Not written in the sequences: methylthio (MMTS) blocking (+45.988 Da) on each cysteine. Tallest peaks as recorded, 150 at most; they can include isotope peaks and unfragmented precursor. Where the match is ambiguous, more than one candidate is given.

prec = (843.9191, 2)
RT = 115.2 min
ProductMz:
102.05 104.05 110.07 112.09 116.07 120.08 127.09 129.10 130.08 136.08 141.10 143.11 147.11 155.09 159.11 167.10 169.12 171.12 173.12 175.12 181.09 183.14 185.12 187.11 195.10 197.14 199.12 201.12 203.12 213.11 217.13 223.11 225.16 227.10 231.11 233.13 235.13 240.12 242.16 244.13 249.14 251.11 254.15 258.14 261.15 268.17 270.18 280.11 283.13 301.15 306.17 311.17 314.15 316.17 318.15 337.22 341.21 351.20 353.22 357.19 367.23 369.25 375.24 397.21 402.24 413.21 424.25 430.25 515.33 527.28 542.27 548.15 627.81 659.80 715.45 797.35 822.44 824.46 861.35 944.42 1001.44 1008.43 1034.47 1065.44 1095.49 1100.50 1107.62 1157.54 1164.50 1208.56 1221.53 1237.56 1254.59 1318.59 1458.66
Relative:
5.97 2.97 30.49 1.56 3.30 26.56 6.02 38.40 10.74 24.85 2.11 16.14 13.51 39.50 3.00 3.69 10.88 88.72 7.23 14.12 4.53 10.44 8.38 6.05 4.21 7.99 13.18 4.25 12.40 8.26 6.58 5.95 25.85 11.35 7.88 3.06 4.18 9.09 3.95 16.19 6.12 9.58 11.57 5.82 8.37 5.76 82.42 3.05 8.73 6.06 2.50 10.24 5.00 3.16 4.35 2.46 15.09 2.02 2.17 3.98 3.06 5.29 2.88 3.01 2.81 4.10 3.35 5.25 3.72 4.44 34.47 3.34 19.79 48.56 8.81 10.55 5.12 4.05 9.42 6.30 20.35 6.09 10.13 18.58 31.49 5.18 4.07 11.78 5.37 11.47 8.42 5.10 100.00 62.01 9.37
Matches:
* VAVVPGVGFGM[Oxidation]DGYFR, secure, 99%
PTMs: oxidation on M11
Elemental formula: C78H115N19O21S
Theoretical neutral mass: 1685.8236 Da
Mass error: +0.0 ppm
Share of listed intensity explained: 41%
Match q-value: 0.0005
Neutral mass: 1685.824 Da
Order not shown by the fragments: V1-V3, G6-V7, G10-D12, G13-F15
Ion assignments: y1 175.12, y4 542.27, y7 861.35, y8 1008.43, y9 1065.44, y11 1221.53, y12 1318.59, y12++ 659.80, b3 270.18, b4 369.25, y7-CH4SO 797.35, y8-CH4SO 944.42, y11-CH4SO 1157.54, y12-CH4SO 1254.59, int(VPG) 254.15, int(PGVG) 311.17, int(VVPG) 353.22, int(AVVP) 367.23, imm(M) 104.05, imm(R-NH3) 112.09, imm(F) 120.08, imm(Y) 136.08

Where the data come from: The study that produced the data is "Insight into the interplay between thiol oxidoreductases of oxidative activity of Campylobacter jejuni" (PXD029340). Sample: Campylobacter jejuni subsp. jejuni 81116. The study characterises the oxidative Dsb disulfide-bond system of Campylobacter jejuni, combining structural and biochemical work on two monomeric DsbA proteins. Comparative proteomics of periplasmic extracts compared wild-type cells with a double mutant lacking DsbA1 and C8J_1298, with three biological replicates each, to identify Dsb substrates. Periplasmic extracts (TSE osmotic shock), TCA precipitation, TCEP reduction, MMTS blocking, trypsin digestion, Oasis SPE; nanoAcquity UPLC BEH C18 (160 min ACN gradient) coupled to Q Exactive; pooled samples also measured in three m/z ranges. Protease: trypsin. The instrument in this experiment was Q Exactive.